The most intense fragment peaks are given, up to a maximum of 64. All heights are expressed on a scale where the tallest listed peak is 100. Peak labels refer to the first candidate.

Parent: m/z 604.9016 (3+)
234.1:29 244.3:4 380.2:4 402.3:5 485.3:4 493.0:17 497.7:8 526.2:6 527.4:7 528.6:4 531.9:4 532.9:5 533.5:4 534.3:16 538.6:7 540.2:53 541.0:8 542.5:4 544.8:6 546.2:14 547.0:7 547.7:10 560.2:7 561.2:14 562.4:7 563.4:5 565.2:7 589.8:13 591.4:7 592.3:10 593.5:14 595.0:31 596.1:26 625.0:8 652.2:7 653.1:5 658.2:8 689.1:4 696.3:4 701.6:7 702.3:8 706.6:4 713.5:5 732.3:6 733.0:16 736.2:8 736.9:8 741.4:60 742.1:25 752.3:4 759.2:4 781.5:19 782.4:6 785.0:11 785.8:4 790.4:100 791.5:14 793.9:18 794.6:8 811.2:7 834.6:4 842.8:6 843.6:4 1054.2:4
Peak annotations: 234.1 [y2]; 244.3 [b2]; 565.2 [y5]; 595.0 [y11 2+]; 625.0 [b11 2+]; 652.2 [y12 2+]; 696.3 [b6]; 702.3 [y6]; 733.0 [b13 2+]; 741.4 [b14-H3PO4 2+]; 759.2 [y7]; 781.5 [b14-H2O 2+]; 785.0 [b15-H3PO4 2+]; 790.4 [b14 2+]; 793.9 [y15-H3PO4 2+]; 811.2 [b7]; 842.8 [y15 2+]
Peptide candidates:
  KDS(ph)VDADQDGHESDSK (very strong)
Formula: C67H106N21O36P | Protein match: TIR domain-containing adapter molecule 2 (Ticam2, Q8BJQ4) | Residues: 18-33 | Taxon: Mus musculus | Measured neutral mass: 1811.683 Da

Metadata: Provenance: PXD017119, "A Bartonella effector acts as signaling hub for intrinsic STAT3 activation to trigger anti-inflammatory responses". Species of origin: Mus musculus. Conditions of this sample: strain: JAWS II; extract: TiO2 phosphopeptide enrichment. The peptides were measured on LTQ Orbitrap Elite. The fragment scans are low resolution (about ±0.5 m/z).